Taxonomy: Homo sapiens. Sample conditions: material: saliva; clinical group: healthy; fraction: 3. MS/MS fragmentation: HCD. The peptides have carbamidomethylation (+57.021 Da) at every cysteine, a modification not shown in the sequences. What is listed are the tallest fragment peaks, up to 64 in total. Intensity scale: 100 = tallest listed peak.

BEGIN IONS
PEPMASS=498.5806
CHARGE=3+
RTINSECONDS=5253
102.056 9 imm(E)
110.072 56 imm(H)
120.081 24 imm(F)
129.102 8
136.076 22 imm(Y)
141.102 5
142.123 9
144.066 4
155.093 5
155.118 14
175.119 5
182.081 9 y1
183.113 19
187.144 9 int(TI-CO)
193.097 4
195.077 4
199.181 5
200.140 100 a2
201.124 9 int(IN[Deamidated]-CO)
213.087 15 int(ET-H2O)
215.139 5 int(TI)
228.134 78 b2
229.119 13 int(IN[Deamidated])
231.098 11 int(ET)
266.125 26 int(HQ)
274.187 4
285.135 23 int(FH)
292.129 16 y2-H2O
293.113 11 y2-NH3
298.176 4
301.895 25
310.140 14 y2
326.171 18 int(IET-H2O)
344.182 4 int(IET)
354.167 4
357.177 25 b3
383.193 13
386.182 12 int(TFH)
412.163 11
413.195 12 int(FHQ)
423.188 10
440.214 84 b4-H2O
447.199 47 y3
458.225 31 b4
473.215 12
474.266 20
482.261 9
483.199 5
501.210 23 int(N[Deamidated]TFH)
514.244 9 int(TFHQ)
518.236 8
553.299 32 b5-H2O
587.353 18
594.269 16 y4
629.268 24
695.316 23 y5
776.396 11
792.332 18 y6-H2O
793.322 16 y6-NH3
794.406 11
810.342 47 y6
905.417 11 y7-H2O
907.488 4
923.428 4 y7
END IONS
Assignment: NIETIIN[Deamidated]TFHQY (high)
Modifications: deamidation on N7
Molecular formula: C68H100N16O22
Precursor mass error: +0.1 ppm
Explained intensity: 76%
Bonds covered: 10 of 11
Source protein: Protein S100-A9 (S100A9, P06702)
Residues the ladder does not order: N1-I2